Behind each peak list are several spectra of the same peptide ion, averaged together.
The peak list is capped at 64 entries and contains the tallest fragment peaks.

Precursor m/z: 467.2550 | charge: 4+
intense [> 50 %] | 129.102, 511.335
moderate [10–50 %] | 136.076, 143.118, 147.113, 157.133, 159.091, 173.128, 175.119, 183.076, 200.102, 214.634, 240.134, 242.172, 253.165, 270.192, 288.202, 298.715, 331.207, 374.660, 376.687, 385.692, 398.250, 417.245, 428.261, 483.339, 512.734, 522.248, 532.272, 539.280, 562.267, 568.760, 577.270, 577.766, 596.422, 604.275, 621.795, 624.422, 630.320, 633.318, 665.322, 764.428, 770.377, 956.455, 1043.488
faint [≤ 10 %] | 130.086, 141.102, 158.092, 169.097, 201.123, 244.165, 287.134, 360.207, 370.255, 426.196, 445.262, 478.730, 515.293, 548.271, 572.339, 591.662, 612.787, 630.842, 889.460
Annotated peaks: 158.092 [y1-NH3]; 159.091 [immonium W]; 175.119 [y1]; 200.102 [int. AQ]; 253.165 [b2-NH3]; 270.192 [b2]; 287.134 [int. AQS]; 288.202 [y2]; 370.255 [a3]; 376.687 [y6-H2O++]; 385.692 [y6++]; 398.250 [b3]; 417.245 [y3]; 478.730 [y7++]; 483.339 [a4]; 511.335 [b4]; 522.248 [y8++]; 532.272 [y4]; 577.270 [y9-H2O++]; 577.766 [y9-NH3++]; 596.422 [a5]; 612.787 [y10-H2O++]; 621.795 [y10++]; 624.422 [b5]; 633.318 [y5]; 770.377 [y6]; 956.455 [y7]; 1043.488 [y8]
Candidates, best first:
  LRQLIAQSWHTDEIR: 0.99
Modifications: none | Elemental formula: C82H132N26O24 | Bond coverage: 12 of 14 | Source protein: Phosphoenolpyruvate carboxylase (ppc, P00864)

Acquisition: The sample was sourced from Escherichia coli. Fragmentation was done with HCD.